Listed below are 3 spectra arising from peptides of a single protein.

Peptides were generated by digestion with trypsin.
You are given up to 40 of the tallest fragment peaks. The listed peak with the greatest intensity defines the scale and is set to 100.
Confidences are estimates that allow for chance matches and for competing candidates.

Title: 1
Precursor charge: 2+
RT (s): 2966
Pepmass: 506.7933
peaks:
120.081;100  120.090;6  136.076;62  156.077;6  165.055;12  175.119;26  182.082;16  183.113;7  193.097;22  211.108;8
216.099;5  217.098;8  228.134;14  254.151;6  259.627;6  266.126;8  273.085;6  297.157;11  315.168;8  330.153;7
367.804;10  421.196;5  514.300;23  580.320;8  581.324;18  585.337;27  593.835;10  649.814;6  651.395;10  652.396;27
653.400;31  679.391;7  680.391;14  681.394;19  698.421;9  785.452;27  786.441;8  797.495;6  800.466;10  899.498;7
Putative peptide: LNSLAPLER (very high, 99%)
Assignments: 175.119 = y1 | 514.300 = y4 | 585.337 = y5 | 698.421 = y6 | 785.452 = y7 | 899.498 = y8 | 228.134 = b2 | 315.168 = b3 | 681.394 = y6-NH3 | 211.108 = b2-NH3 | 297.157 = b3-H2O

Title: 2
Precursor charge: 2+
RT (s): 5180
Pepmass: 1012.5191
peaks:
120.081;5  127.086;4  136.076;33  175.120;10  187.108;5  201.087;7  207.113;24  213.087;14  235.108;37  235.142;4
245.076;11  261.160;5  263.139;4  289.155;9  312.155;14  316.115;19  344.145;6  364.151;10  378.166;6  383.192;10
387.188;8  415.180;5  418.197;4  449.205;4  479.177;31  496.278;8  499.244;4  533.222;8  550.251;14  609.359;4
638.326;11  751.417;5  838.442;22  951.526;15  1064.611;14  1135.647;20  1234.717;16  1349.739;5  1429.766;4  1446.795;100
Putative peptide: YAEDVPDVALLSISTFQR (very high, 99%)
Assignments: 175.120 = y1 | 638.326 = y5 | 751.417 = y6 | 838.442 = y7 | 951.526 = y8 | 1064.611 = y9 | 1135.647 = y10 | 1234.717 = y11 | 1349.739 = y12 | 1446.795 = y13 | 235.108 = b2 | 364.151 = b3 | 479.177 = b4 | 1429.766 = y13-NH3 | 207.113 = a2 | 201.087 = int AE | 213.087 = int PD | 245.076 = int ED | 312.155 = int DVP | 316.115 = int AED | 344.145 = int EDV | 383.192 = int PDVA | 415.180 = int AEDV | 496.278 = int PDVAL | 609.359 = int PDVALL | 120.081 = imm. F | 136.076 = imm. Y

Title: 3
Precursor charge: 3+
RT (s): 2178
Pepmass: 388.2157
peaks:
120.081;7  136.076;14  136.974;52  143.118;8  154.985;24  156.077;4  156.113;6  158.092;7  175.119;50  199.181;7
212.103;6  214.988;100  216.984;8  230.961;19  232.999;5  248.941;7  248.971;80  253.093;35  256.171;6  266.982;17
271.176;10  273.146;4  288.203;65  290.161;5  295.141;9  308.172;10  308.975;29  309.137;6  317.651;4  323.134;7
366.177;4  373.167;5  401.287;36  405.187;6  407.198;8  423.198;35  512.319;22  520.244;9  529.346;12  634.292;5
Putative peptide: GLHDPNQLIR (very high, 99%)
Assignments: 175.119 = y1 | 288.203 = y2 | 401.287 = y3 | 529.346 = y4 | 308.172 = b3 | 423.198 = b4 | 212.103 = b4^2 | 634.292 = b6 | 317.651 = b6^2 | 158.092 = y1-NH3 | 271.176 = y2-NH3 | 512.319 = y4-NH3 | 290.161 = b3-H2O | 405.187 = b4-H2O | 309.137 = b6-NH3^2 | 373.167 = b7-NH3^2 | 143.118 = a2 | 366.177 = int LHD

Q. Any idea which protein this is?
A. AP-3 complex subunit beta-1 (PTSG_10835, F2URI3, Salpingoeca rosetta).

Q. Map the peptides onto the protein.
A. YAEDVPDVALLSISTFQR (109-126), GLHDPNQLIR (127-136), LNSLAPLER (181-189).

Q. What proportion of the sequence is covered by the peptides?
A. Covered: 37 of 820 residues = 5%.